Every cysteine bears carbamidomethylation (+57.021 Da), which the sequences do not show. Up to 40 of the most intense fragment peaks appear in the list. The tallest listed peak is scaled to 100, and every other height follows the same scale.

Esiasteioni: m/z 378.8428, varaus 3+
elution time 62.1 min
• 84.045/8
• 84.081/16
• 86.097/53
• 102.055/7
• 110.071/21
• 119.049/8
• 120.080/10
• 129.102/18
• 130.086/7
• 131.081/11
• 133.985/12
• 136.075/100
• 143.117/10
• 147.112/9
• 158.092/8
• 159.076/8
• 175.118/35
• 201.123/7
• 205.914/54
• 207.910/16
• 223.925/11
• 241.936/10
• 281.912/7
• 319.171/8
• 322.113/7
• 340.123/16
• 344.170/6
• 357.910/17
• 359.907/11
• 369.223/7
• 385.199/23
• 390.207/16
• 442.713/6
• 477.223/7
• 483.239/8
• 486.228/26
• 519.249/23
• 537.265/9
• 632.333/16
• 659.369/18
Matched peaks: y1 +R (175.118); y3 +GS (319.171); y4 +A (390.207); y5 +E (519.249); y6 +I (632.333); y7++ +H (385.199); y8++ +D (442.713); y9++ +S (486.228); y1-NH3 (158.092); y9-H2O++ (477.223); int. SDH-H2O (322.113); int. SDH (340.123); E-H2O immonium (84.045); L/I immonium (86.097); E immonium (102.055); H immonium (110.071); Y immonium (136.075)
Proposed sequence: YSDHIEAGSR [confident]
Modified residues: none; Precursor mass error: -3.1 ppm; Backbone bonds with an ion: 8 of 9; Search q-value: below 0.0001; Observed mass: 1133.507 Da; Order not fixed by the main ion series: G8-S9

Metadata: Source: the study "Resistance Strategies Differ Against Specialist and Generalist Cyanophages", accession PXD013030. The sample: organism: Synechococcus; treatment: cyanophage infection. Digestion enzyme: trypsin. Fragmentation: HCD; instrument: Q Exactive.